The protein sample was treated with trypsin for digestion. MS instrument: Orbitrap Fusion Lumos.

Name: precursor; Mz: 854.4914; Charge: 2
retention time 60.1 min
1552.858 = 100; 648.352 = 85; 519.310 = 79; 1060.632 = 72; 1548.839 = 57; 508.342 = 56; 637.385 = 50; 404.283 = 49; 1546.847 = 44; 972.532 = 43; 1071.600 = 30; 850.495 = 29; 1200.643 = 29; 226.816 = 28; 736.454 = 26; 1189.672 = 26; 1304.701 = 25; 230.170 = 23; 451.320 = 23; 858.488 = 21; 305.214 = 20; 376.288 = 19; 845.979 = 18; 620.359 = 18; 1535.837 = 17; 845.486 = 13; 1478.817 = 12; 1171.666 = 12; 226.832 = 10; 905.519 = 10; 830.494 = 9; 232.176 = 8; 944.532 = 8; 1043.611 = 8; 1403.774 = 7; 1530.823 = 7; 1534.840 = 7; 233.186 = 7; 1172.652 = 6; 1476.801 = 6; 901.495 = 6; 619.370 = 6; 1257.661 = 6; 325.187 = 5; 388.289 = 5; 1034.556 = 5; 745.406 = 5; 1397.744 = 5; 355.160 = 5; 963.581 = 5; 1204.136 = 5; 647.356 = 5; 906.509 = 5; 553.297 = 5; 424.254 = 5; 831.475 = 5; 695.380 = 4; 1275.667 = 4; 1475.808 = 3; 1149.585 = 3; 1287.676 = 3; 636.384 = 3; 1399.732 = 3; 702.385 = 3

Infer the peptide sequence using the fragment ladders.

Given a precursor m/z of 854.4914 and a charge of 2+, the neutral mass equals 1706.968 Da.

y ladder from the C-terminus, baseline water + proton = 19.018:
y1 451.320: +432.302 = K(+304.21)
y2 508.342: +57.022 = G
y3 637.385: +129.043 = E
y4 736.454: +99.069 = V
y5 850.495: +114.041 = N
y6 963.581: +113.086 = L/I
y7 1060.632: +97.051 = P
y8 1189.672: +129.040 = E
y9 1304.701: +115.029 = D
Delta mass, final y ion to intact peptide (MH+): 403.27 = V with the terminal +304.21

b series (read from the N-terminus; start 1.007, a proton):
b1 404.283: +403.276 = V with the terminal +304.21
b2 519.310: +115.027 = D
b3 648.352: +129.042 = E
b4 745.406: +97.054 = P
b5 858.488: +113.082 = L/I
b6 972.532: +114.044 = N
b7 1071.600: +99.068 = V
b8 1200.643: +129.043 = E
b9 1257.661: +57.018 = G
Spacing between the final b ion and MH+ minus water: 432.30 = K(+304.21)

The peptide that matches is [TMTpro]-VDEPLNVEGK[TMTpro], with a calculated mass of 1706.970 Da. The steps do not tell L from I, so the letters chosen there are not shown by the ladders.

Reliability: firm
Annotated peaks: 451.320: y1, 508.342: y2, 637.385: y3, 736.454: y4, 850.495: y5, 963.581: y6, 1060.632: y7, 1189.672: y8, 1304.701: y9, 404.283: b1, 519.310: b2, 648.352: b3, 745.406: b4, 858.488: b5, 972.532: b6, 1071.600: b7, 1200.643: b8, 1257.661: b9, 619.370: y3-18, 1043.611: y7-17, 1171.666: y8-18, 1172.652: y8-17, 1287.676: y9-17, 376.288: a1, 620.359: a3, 830.494: a5, 944.532: a6, 845.486: p-18(2+), 845.979: p-17(2+), 325.187: int(PLN), 424.254: int(PLNV), 553.297: int(PLNVE), 305.214: cleaved tag